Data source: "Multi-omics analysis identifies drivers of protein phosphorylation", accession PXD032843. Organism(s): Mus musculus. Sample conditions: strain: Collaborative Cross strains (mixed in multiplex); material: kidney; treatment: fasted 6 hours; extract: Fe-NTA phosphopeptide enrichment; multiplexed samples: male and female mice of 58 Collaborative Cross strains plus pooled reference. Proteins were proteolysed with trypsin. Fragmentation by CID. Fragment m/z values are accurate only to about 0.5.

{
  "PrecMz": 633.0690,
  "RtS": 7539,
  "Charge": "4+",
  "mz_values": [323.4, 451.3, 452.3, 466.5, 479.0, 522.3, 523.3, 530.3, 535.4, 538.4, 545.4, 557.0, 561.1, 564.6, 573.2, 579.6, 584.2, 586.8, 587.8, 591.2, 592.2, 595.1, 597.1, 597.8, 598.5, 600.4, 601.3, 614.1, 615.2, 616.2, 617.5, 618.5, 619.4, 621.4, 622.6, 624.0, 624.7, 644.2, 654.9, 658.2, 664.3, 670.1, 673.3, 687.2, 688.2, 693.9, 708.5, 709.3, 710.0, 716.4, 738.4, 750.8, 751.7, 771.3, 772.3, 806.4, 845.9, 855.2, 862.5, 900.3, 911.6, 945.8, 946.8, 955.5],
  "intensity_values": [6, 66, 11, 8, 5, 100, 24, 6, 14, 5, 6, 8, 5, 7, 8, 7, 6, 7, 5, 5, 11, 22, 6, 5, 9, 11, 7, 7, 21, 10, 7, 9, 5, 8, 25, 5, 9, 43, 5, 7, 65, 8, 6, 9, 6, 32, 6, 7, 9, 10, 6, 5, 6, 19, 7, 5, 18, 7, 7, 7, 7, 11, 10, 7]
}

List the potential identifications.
{"[TMTpro]-S[Phospho]WIEEQEMGSFLSVAK[TMTpro]": "99%"}

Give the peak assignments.
y1	451.3
y2	522.3
y3	621.4
y4	708.5
y8++	557.0
y9++	622.6
y10++	687.2
b2	658.2
b3	771.3
b4	900.3
b11-H2O++	845.9
y1 13C	452.3
y2 13C	523.3
b3 13C	772.3

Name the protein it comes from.
Cytosol aminopeptidase (Lap3, Q9CPY7), residues 238 to 253.

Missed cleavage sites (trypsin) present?
No.